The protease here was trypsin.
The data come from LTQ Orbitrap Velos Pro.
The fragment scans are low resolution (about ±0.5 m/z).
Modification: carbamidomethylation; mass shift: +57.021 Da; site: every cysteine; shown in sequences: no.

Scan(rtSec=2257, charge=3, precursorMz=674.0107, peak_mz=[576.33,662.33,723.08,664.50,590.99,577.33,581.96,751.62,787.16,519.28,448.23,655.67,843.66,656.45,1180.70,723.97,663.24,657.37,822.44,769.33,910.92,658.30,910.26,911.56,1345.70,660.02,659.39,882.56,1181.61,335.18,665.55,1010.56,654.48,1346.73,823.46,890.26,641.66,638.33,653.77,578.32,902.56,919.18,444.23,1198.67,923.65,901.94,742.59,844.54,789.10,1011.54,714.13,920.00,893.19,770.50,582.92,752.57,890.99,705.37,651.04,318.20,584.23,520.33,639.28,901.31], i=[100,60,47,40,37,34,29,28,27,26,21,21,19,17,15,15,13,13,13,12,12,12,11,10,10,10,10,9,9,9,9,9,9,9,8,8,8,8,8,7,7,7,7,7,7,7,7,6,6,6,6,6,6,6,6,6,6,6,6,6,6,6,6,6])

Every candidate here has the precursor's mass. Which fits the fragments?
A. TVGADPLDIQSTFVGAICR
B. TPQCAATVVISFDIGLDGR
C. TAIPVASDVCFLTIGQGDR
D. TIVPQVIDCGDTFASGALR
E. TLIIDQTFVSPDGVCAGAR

Select A (TVGADPLDIQSTFVGAICR).

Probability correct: 99%
Peak assignments: 318.20: y2-NH3, 335.18: y2, 444.23: b5, 448.23: y3, 519.28: y4, 520.33: y4 M+1, 576.33: y5, 577.33: y5 M+1, 590.99: b12-H2O^2+, 654.48: b7, 664.50: b13-H2O^2+, 723.08: b14^2+, 742.59: b15-H2O^2+, 751.62: b15^2+, 769.33: b8, 770.50: b8 M+1, 787.16: b16^2+, 789.10: y14^2+, 822.44: y7, 823.46: y7 M+1, 843.66: b17^2+, 882.56: b9, 910.92: y17^2+, 1010.56: b10 or y9, 1198.67: b12, 1345.70: b13, 1346.73: b13 M+1